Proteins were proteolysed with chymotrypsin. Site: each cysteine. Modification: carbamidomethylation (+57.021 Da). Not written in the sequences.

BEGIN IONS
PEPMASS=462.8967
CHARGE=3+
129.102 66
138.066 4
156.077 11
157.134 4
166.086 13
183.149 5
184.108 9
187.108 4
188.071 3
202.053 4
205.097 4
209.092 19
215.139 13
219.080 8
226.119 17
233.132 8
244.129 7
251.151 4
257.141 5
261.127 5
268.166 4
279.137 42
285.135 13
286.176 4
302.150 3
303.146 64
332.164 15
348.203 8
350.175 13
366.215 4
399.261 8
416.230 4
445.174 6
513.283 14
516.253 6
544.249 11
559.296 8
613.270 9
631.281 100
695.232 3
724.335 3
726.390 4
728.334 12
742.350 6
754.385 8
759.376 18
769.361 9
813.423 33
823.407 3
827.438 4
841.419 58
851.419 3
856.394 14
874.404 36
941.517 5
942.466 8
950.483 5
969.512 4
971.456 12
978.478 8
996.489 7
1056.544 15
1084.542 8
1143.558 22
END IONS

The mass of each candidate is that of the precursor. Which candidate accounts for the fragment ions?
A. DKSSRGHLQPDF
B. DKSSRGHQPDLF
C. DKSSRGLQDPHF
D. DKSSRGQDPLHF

D, peptide DKSSRGQDPLHF. Matched b and y ions: 3 for A, 3 for B, 5 for C and 10 for D.

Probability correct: 0.99
Peaks accounted for: {"y1": 166.086, "b2-18": 226.119, "b2": 244.129, "b5-17^2": 279.137, "y2-18": 285.135, "y2": 303.146, "int PLH": 348.203, "y3": 416.230, "y4": 513.283, "b7-17": 742.350, "b7": 759.376, "b8-18": 856.394, "b8": 874.404, "b9": 971.456, "a10": 1056.544, "b10": 1084.542, "y10": 1143.558}